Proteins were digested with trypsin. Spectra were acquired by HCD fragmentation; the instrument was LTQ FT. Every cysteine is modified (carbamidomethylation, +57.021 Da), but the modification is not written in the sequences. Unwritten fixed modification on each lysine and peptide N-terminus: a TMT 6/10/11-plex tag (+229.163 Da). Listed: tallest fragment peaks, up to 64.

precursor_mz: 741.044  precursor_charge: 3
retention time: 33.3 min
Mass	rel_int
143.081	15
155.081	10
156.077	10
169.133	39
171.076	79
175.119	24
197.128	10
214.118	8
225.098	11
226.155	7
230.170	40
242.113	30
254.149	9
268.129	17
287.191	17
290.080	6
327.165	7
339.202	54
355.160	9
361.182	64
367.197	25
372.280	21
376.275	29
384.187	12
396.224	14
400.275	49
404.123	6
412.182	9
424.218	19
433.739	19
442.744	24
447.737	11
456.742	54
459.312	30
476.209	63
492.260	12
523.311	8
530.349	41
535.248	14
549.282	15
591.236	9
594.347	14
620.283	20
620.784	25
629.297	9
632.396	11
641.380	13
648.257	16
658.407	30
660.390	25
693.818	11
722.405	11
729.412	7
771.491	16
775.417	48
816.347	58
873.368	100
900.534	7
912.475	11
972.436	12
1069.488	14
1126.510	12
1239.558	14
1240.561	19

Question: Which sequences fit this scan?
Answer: GLPYN[Deamidated]HANCEIQAM[Oxidation]K
Estimated confidence: confident

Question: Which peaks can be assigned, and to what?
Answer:
230.170: tag ion
287.191: b1
372.280: a2
376.275: y1
400.275: b2
404.123: NCE internal
447.737: b6-H2O++
456.742: b6++
459.312: y2-CH4SO
492.260: b7++
523.311: y2
530.349: y3-CH4SO
549.282: b8++
594.347: y3
620.784: b9-NH3++
629.297: b9++
632.396: a4
658.407: y4-CH4SO
660.390: b4
693.818: b10++
722.405: y4
771.491: y5-CH4SO
775.417: b5
900.534: y6-CH4SO
912.475: b6
1240.561: b9-NH3

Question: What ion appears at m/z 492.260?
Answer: m/z 492.260 is b7++: the first 7 residues (GLPYNHA), charge 2+.

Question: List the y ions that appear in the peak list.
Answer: y1, y2, y3 and y4.

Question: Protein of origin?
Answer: Hemocyanin type 1 (A0A7R6RYX0), residues 2738 to 2752.

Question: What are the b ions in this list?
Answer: b1, b2, b4, b5, b6, b7, b8, b9 and b10.